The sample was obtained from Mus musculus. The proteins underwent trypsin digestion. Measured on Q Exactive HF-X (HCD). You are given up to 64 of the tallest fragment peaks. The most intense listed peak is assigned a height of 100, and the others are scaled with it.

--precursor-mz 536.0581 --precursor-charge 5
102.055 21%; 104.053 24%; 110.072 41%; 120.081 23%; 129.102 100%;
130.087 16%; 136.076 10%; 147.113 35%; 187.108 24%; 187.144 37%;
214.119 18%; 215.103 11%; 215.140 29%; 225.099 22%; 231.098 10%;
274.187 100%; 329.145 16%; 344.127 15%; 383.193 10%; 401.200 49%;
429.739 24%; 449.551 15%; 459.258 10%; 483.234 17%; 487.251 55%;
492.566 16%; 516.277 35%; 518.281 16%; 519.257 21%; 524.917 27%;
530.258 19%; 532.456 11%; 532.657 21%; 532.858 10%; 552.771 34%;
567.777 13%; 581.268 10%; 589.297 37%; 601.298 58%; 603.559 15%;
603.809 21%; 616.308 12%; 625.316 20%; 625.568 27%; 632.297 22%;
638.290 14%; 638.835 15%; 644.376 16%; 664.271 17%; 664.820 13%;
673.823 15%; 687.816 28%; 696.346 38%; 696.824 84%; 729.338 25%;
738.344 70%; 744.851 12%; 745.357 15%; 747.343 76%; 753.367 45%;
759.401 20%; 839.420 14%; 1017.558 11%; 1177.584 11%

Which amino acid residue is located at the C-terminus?
That is lysine (K).

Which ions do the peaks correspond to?
147.113: y1
459.258: y5
516.277: y6
644.376: y7
759.401: y8
429.739: y9^2
487.251: y10^2
552.771: y11^2
601.298: y12^2
401.200: y12^3
225.099: b2
664.271: b5
616.308: b10^2
673.823: b11^2
449.551: b11^3
738.344: b12^2
492.566: b12^3
524.917: b13^3
129.102: y1-H2O
130.087: y1-NH3
664.820: b11-H2O^2
729.338: b12-H2O^2
532.456: parent-H2O^5
532.657: parent-NH3^5
187.108: int VD-CO
215.103: int VD
344.127: int PMD
102.055: immonium E
104.053: immonium M
110.072: immonium H
120.081: immonium F
136.076: immonium Y
532.858: parent-NH3^5 iso1

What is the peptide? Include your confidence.
1) HSYFEKPKVDDEPMDVDKGPGSAK 99%

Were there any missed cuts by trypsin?
Yes, 2; the enzyme did not cut after K8 and K18.

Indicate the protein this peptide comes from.
Protein Red (Ik, Q9Z1M8), residues 381 to 404.

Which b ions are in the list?
b2, b5, b10, b11, b12 and b13.

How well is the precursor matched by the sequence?
Error in ppm: +0.1 (calculated m/z 536.0580).